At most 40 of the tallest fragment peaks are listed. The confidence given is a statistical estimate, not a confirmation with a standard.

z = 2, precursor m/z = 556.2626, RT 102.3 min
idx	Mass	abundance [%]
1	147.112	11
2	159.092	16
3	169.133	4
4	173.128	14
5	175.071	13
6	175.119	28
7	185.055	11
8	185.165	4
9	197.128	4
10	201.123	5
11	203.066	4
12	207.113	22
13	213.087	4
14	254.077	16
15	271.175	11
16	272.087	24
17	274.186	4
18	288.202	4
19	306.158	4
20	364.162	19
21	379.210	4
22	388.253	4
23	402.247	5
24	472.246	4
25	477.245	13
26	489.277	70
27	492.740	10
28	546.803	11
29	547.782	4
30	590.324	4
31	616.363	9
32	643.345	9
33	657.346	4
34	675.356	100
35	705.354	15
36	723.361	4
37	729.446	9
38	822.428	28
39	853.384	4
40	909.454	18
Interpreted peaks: y(1)+ +R (175.119); y(2)+ +V (274.186); y(3)+ +Q (402.247); y(4)+ +S (489.277); y(5)+ +W (675.356); y(6)+ +F (822.428); y(7)+ +S (909.454); b(2)+ +DS (203.066); y(4)-NH3+ (472.246); y(5)-H2O+ (657.346); b(2)-H2O+ (185.055); b(3)-H2O+ (272.087); a(2)+ (175.071); W immonium (159.092)
Peptide: DSSFWSQVR, high
Modifications: none
Elemental formula: C49H70N14O16
Calculated mass: 1110.5094 Da
Cleavages seen: 7 of 8
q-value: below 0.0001
Precursor neutral mass: 1110.511 Da
Residues whose order the peaks leave open: D1-S2

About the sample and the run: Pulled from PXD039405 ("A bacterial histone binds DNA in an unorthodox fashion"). Recorded for this sample: organism: Bdellovibrio bacteriovorus; material: cells; extract: whole cell extract; method: Q Exactive, HCD, 120 min gradient. Digestion protease: trypsin. Fragmented using HCD.